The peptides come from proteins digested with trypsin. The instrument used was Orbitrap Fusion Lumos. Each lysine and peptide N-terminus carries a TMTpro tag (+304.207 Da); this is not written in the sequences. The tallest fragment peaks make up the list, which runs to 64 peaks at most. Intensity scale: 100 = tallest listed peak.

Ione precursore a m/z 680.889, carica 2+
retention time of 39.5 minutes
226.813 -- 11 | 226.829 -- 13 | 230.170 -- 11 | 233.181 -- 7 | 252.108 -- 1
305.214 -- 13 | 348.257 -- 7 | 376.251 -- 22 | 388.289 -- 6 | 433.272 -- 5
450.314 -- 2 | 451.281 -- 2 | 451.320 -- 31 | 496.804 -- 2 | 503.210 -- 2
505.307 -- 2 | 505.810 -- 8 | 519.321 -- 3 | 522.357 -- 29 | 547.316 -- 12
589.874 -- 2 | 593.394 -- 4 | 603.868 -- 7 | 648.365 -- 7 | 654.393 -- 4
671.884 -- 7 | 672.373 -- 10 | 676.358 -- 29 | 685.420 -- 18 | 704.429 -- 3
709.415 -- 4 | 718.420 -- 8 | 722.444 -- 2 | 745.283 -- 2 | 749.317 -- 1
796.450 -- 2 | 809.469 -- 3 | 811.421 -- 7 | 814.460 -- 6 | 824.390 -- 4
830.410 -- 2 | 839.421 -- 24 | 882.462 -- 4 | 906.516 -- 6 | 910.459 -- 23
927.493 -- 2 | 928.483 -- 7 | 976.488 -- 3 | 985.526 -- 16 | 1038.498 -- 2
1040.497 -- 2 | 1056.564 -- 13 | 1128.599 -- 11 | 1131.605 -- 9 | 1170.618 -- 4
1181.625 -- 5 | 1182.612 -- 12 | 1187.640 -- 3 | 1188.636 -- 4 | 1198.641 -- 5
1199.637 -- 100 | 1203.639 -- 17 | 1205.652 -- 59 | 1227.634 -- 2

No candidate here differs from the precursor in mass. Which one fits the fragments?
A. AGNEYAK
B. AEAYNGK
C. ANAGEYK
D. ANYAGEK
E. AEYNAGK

(A)

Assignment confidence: confident, 99%
Peak identities: 451.320 is y1, 522.357 is y2, 685.420 is y3, 814.460 is y4, 985.526 is y6, 376.251 is b1, 433.272 is b2, 547.316 is b3, 676.358 is b4, 839.421 is b5, 910.459 is b6, 796.450 is y4-H2O, 348.257 is a1, 519.321 is a3, 648.365 is a4, 811.421 is a5, 882.462 is a6, 671.884 is precursor-H2O(2+), 672.373 is precursor-NH3(2+), 305.214 is whole tag